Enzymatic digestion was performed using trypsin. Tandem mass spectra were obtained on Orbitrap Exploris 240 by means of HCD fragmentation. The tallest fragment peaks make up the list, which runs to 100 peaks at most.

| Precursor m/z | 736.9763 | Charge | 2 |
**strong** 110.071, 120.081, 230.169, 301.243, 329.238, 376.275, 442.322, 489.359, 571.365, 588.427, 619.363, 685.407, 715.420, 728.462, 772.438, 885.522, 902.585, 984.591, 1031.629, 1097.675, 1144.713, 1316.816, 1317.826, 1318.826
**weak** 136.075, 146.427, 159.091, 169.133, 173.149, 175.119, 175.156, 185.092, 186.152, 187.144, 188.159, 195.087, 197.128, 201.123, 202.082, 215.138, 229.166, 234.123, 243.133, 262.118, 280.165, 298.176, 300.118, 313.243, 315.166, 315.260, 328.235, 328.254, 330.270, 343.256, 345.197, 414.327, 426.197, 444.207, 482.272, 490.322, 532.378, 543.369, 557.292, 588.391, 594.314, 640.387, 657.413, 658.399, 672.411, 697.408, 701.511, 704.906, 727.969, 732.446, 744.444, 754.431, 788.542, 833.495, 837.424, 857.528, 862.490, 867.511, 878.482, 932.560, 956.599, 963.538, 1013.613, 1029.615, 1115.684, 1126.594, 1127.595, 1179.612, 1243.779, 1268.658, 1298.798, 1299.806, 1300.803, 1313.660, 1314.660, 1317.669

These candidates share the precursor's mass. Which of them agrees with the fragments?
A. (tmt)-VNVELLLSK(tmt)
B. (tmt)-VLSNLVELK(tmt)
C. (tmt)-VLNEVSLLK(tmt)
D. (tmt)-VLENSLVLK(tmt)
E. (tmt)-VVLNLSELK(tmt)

Answer: D, (tmt)-VLENSLVLK(tmt). Counting the matched b and y ions gives 4 for A, 8 for B, 10 for C, 16 for D and 7 for E.

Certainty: 0.99
Fragment annotation:
| m/z | ion |
|---|---|
| 230.169 | tag ion |
| 329.238 | b_1 |
| 376.275 | y_1 |
| 885.522 | b_6 |
| 489.359 | y_2 |
| 984.591 | b_7 |
| 571.365 | b_3 |
| 772.438 | b_5 |
| 301.243 | a_1 |
| 442.322 | b_2 |
| 1144.713 | y_8 |
| 588.427 | y_3 |
| 902.585 | y_6 |
| 685.407 | b_4 |
| 1031.629 | y_7 |
| 728.462 | parent-NH3^2+ |
| 1097.675 | b_8 |
| 788.542 | y_5 |
| 701.511 | y_4 |
| 857.528 | a_6 |
| 543.369 | a_3 |
| 867.511 | b_6-H2O |
| 744.444 | a_5 |
| 727.969 | parent-H2O^2+ |
| 956.599 | a_7 |
| 754.431 | b_5-H2O |
| 1013.613 | y_7-H2O |
| 657.413 | a_4 |
| 414.327 | a_2 |
| 444.207 | int. LENS |
| 215.138 | int. LE-CO |
| 315.166 | int. NSL |
| 243.133 | int. LE |
| 201.123 | int. SL |
| 202.082 | int. NS |